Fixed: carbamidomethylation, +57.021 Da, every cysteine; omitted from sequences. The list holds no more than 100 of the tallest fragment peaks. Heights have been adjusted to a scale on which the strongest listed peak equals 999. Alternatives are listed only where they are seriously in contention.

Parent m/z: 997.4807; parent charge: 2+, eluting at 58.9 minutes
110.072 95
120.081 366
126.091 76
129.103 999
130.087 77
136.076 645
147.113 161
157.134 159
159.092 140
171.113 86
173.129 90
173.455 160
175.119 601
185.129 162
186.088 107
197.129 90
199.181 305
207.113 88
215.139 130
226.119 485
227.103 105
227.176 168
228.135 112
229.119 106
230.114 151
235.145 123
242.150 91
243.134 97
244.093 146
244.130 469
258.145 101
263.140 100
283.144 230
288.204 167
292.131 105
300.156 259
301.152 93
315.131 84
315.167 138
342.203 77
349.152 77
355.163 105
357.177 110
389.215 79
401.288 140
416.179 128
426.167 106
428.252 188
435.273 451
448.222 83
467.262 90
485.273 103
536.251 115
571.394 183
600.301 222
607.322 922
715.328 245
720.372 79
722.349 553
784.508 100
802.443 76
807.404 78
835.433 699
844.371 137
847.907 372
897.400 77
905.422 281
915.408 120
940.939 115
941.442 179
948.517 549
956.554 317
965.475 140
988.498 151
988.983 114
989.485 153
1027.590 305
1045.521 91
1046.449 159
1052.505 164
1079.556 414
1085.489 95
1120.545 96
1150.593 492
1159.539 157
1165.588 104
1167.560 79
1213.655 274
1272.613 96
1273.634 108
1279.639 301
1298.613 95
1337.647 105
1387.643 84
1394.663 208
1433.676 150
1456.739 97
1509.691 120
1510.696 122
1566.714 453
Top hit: LADKGDDEAMIIDGDFIR (confident)
PTMs: none | Calculated monoisotopic mass: 1992.9463 Da | Precursor mass error: +0.3 ppm | Explained intensity: 56% | Bonds covered: 16 of 17 | Observed mass: 1992.947 Da
Matched peaks:
607.322 → y5
835.433 → y7
175.119 → y1
722.349 → y6
948.517 → y8
1150.593 → y10
244.130 → internal DK
1566.714 → y14
435.273 → y3
1079.556 → y9
847.907 → y15++
120.081 → F immonium
199.181 → internal II-CO
1279.639 → y11
905.422 → y16++
300.156 → b3
715.328 → b7
600.301 → b6
1394.663 → y12
428.252 → b4
941.442 → y17++ isotope
227.176 → internal II
288.204 → y2
185.129 → b2
1046.449 → b10
157.134 → a2
1159.539 → b11
315.167 → internal ADK
844.371 → b8
416.179 → internal DKGD
1510.696 → y13 isotope
915.408 → b9
1509.691 → y13
940.939 → y17++
229.119 → internal ID
485.273 → b5
1272.613 → b12
301.152 → internal DKG
467.262 → b5-H2O
1387.643 → b13
342.203 → internal IID
897.400 → b9-H2O

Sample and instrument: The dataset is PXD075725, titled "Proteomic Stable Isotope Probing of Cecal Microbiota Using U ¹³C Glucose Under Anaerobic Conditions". Experimental condition: organism: mouse cecal microbiota; treatment: 100% U-13C glucose labelling; medium: deoxygenated M9 medium with 0.3 g/L sodium thioglycolate; setting: anaerobic incubation. Enzyme used for proteolysis: trypsin. Fragmentation by HCD; spectra measured on Orbitrap Fusion Lumos.